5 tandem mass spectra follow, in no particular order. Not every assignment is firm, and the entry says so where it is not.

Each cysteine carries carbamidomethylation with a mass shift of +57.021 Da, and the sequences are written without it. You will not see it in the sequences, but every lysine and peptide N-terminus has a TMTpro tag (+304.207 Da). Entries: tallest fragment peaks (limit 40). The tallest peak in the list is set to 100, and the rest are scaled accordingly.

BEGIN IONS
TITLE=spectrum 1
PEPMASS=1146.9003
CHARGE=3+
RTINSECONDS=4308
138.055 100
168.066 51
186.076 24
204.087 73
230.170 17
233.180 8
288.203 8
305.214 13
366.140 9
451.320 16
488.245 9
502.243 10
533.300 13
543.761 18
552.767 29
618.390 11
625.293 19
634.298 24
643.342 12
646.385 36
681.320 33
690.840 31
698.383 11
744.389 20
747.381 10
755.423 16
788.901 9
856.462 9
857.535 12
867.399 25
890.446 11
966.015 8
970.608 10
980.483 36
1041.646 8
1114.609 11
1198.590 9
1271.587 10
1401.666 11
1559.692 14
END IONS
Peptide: unassigned
Measured neutral mass: 3437.679 Da

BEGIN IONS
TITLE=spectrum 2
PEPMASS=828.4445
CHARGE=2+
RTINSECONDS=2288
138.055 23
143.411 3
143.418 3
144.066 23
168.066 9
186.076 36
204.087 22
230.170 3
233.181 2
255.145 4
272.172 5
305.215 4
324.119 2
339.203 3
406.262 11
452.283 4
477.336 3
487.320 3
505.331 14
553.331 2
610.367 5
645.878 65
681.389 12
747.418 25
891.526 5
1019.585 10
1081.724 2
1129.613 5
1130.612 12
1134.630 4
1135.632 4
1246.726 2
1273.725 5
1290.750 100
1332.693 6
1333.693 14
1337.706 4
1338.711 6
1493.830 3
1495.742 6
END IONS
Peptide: FT[+365.1322]QPLQPR (prob. 0.90)
Modifications: O-linked sugar of composition HexNAc1Hex1 on T2; Chemical formula: C67[13C]7H119N15[15N]2O25; Mass error: +0.4 ppm; Cleavages seen: 5 of 7; Protein's organism: Homo sapiens; Measured neutral mass: 1654.874 Da
What each peak is:
272.172: y2
610.367: y5
452.283: b1
553.331: b2
681.389: b3
891.526: b5
1019.585: b6
255.145: y2-NH3
138.055: HexNAc fragment
144.066: HexNAc fragment
168.066: HexNAc-2H2O
186.076: HexNAc-H2O
204.087: HexNAc
645.878: Y0++
747.418: Y1++
1290.750: Y0
1493.830: Y1
339.203: int(QPL)
305.215: cleaved tag

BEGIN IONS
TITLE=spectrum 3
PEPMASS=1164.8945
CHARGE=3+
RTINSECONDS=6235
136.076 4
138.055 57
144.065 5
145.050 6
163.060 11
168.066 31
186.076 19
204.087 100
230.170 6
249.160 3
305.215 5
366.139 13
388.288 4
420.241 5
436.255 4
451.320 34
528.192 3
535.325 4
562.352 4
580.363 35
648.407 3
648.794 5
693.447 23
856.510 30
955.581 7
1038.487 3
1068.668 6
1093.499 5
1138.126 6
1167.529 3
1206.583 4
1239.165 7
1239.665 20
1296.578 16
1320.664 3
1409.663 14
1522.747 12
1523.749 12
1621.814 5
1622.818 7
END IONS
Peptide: no confident match
Measured neutral mass: 3491.662 Da

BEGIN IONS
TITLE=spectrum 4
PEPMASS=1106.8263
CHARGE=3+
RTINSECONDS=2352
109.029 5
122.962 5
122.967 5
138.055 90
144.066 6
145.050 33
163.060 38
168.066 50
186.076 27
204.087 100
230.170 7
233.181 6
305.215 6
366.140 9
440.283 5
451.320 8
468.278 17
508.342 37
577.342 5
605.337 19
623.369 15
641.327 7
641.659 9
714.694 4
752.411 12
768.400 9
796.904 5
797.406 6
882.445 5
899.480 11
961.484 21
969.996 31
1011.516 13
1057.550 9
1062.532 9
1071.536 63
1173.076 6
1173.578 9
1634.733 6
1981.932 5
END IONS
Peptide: YHYN[+1378.4757]GTFEDGK via the M+1 peak (prob. 0.90)
Modifications: an N-glycan of composition HexNAc2Hex6 on N4; Chemical formula: C128[13C]14H215N19[15N]4O66; Cleavages seen: 9 of 10; Protein's organism: Homo sapiens; Measured neutral mass: 3317.457 Da (M+1 peak)
What each peak is:
451.320: y1
508.342: y2
623.369: y3
752.411: y4
899.480: y5
1057.550: y7
468.278: b1
605.337: b2
768.400: b3
882.445: b4
440.283: a1
577.342: a2
138.055: HexNAc fragment
144.066: HexNAc fragment
168.066: HexNAc-2H2O
186.076: HexNAc-H2O
204.087: HexNAc
366.140: HexHexNAc
714.694: Y1+++
969.996: Y0++
1071.536: Y1++
1173.076: Y2++
305.215: cleaved tag
1173.578: Y2++ isotope

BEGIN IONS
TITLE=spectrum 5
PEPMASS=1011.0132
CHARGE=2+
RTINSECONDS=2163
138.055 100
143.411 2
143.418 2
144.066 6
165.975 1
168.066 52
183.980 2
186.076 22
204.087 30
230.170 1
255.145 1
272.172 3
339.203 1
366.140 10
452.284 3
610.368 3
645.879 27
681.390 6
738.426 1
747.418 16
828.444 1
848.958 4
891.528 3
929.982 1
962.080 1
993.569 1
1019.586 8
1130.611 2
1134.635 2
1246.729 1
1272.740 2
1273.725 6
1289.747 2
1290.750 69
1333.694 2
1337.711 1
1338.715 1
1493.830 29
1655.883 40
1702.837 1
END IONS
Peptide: FT[+730.2644]QPLQPR (prob. 0.90)
Modifications: O-linked sugar of composition HexNAc2Hex2 on T2; Chemical formula: C81[13C]7H142N16[15N]2O35; Mass error: +2.9 ppm; Cleavages seen: 5 of 7; Protein's organism: Homo sapiens; Measured neutral mass: 2020.012 Da
What each peak is:
272.172: y2
610.368: y5
738.426: y6
452.284: b1
681.390: b3
891.528: b5
1019.586: b6
255.145: y2-NH3
138.055: HexNAc fragment
144.066: HexNAc fragment
168.066: HexNAc-2H2O
186.076: HexNAc-H2O
204.087: HexNAc
366.140: HexHexNAc
645.879: Y0++
747.418: Y1++
1290.750: Y0
1493.830: Y1
339.203: int(QPL)

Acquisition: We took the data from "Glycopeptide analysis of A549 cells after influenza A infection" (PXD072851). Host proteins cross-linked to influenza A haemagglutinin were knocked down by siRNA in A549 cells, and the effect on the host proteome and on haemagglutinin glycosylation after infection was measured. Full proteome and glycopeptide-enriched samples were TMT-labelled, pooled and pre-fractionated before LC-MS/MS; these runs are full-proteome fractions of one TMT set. The sample was digested using trypsin. Frag. method: HCD.